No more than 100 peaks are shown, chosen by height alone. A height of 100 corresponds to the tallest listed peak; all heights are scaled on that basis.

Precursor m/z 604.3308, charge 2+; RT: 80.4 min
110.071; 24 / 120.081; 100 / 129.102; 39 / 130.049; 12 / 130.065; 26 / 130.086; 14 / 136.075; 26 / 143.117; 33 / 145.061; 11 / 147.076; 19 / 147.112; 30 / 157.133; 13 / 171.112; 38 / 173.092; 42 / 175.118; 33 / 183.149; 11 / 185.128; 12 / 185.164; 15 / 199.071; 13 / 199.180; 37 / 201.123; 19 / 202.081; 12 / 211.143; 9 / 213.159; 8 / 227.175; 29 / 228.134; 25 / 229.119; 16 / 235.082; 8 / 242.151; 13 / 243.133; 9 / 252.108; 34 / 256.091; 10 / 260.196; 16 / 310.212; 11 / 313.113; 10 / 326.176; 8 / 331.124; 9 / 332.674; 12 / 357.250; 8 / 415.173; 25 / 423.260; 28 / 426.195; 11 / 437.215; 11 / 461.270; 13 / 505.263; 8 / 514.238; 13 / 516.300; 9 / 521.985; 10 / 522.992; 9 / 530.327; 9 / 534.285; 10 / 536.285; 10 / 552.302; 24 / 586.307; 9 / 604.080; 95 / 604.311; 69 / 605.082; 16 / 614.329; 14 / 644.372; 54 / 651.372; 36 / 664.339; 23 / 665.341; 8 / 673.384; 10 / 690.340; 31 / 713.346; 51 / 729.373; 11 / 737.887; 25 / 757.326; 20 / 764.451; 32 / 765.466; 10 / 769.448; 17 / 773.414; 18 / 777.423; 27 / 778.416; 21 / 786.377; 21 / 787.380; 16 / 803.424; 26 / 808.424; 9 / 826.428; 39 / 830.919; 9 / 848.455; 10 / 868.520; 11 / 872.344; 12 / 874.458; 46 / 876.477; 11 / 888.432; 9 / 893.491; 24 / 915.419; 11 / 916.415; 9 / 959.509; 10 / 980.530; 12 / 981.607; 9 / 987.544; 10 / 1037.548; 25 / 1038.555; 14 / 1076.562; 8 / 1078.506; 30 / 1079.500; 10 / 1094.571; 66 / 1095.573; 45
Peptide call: LGGSEIVEYLK (firm)
PTMs: none
Formula: C55H90N12O18
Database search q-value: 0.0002
Stretches of unproven order: none
Explained peaks:
147.112  y1
260.196  y2
423.260  y3
552.302  y4
651.372  y5
764.451  y6
893.491  y7
980.530  y8
1037.548  y9
1094.571  y10
171.112  b2
228.134  b3
129.102  y1-H2O
130.086  y1-NH3
534.285  y4-H2O
876.477  y7-NH3
1076.562  y10-H2O
426.195  b5-H2O
143.117  a2
202.081  int GGS
331.124  int GGSE
505.263  int IVEY
136.075  imm Y
1038.555  y9 13C
1095.573  y10 13C
Probably mixed in: NHYVEGGDAGNRENFINELIR, charge 4, m/z 605.04; its peaks: y1 175.118, b2 252.108, b3 415.173, b4 514.238, y4 530.327, y5 644.372, b7 757.326

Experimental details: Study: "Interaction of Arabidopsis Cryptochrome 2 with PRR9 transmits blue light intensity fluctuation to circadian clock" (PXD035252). This sample is of Arabidopsis thaliana origin. The study asks how blue light intensity reaches the Arabidopsis circadian clock, showing that CRY2 binds the clock protein PRR9 and limits its phosphorylation. Immunoprecipitation-mass spectrometry of PRR9-GFP from blue-light-exposed transgenic seedlings, in biological replicates, was used to map in vivo PRR9 phosphorylation sites. Sample details: genotype: PRR9:PRR9-GFP transgenic; material: seedlings; treatment: blue light 40 µmol m-2 s-1; time: 5 h blue light from ZT0 (ZT5); medium: MS medium with 3% sucrose; extract: GFP-Trap immunoprecipitation of PRR9-GFP, on-bead trypsin digest. Proteins were cut into peptides with trypsin. Instrument = Orbitrap Fusion Lumos; fragmentation = HCD.